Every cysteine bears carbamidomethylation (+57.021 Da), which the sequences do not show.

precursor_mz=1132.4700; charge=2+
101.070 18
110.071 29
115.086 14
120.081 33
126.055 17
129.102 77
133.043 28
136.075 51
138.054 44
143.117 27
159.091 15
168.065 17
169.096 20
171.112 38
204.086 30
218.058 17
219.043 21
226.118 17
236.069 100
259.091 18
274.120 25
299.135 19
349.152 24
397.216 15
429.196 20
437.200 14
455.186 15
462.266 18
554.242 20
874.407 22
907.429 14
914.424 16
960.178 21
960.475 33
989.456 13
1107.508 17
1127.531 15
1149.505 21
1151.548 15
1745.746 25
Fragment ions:
236.069 → y2 +CG
349.152 → y3 +L
874.407 → y7
1149.505 → y10 +GSM
171.112 → b2 +AV
429.196 → b4 +EE
218.058 → y2-H2O
143.117 → a2
120.081 → Imm-F
133.043 → Imm-C(cam)
136.075 → Imm-Y
Best match: AVEEYSCEFGSMKYYALCG
Match confidence: 90%
Could also be: n/a
Modifications: only the fixed ones
Theoretical neutral mass: 2262.9272 Da
Mass error: -0.8 ppm
Share of listed intensity explained: 38%
Bonds covered: 6 of 18
From protein: Solute carrier family 25 member 3 (Slc25a3, Q8VEM8)
Species: Mus musculus
Measured neutral mass: 2262.925 Da

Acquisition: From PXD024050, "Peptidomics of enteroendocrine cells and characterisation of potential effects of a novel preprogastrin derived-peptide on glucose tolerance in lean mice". Organism(s): Mus musculus. No protease was added before measurement. The measurements were made on Q Exactive.